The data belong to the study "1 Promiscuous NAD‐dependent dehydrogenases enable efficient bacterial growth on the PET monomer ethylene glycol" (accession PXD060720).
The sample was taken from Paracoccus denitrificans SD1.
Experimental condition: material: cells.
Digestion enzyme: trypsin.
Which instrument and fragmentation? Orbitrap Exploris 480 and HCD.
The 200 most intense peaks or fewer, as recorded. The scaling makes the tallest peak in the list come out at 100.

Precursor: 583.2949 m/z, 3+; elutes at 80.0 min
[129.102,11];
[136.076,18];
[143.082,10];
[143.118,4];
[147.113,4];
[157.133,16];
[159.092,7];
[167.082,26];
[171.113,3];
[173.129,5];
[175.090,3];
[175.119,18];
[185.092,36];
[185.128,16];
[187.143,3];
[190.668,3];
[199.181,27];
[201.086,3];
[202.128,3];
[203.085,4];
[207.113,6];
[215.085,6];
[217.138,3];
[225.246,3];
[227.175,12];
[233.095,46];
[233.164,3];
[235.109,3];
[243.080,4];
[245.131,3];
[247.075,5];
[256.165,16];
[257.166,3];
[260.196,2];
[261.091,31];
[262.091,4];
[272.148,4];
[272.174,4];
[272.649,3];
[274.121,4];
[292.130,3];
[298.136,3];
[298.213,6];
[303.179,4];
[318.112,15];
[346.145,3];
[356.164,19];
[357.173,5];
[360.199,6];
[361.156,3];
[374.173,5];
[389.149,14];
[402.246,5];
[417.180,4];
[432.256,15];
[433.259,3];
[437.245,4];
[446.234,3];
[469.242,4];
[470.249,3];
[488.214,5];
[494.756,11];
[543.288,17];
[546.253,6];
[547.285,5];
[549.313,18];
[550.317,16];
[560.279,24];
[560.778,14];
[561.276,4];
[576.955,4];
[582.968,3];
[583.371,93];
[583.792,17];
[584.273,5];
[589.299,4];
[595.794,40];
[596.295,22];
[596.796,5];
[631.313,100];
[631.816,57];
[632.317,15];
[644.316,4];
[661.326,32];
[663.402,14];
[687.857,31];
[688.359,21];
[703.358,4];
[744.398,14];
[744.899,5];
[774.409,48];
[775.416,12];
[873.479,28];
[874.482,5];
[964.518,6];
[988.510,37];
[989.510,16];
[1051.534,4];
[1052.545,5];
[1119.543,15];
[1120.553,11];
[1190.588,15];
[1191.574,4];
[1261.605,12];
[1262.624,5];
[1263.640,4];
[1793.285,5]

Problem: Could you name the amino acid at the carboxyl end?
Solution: That is lysine (K).

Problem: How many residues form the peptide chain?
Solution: A total of 15 residues.

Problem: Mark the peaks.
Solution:
147.113,y1
432.256,y3
547.285,y4
661.326,y5
774.409,y6
873.479,y7
437.245,y7²⁺
988.510,y8
494.756,y8²⁺
1119.543,y9
560.279,y9²⁺
1190.588,y10
595.794,y10²⁺
1261.605,y11
631.313,y11²⁺
687.857,y12²⁺
744.398,y13²⁺
261.091,b2
374.173,b3
129.102,y1-H2O
243.080,b2-H2O
356.164,b3-H2O
469.242,b4-H2O
233.095,a2
143.082,AA internal
157.133,IA-CO internal
175.090,AM-CO internal
185.128,IA internal
199.181,LI-CO internal
203.085,AM internal
217.138,ML-CO internal
227.175,LI internal
245.131,ML internal
247.075,MD internal
256.165,IAA internal
274.121,AAM internal
298.213,LIA internal
318.112,AMD internal
346.145,MDV internal
389.149,AAMD internal
417.180,AMDV internal
433.259,y3 isotope
560.778,y9²⁺ isotope
561.276,y9²⁺ 2nd isotope
596.295,y10²⁺ isotope
596.796,y10²⁺ 2nd isotope
631.816,y11²⁺ isotope
632.317,y11²⁺ 2nd isotope
688.359,y12²⁺ isotope
744.899,y13²⁺ isotope
775.416,y6 isotope
874.482,y7 isotope
1120.553,y9 isotope

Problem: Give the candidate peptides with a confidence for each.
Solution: EMLIAAMDVLNDREK
Confidence: 99%
Further peaks fit a co-eluting peptide: LSDWLFVAGR [z=2] - y1 175.119, y3 303.179, y4 402.246, y5 549.313, b9 989.510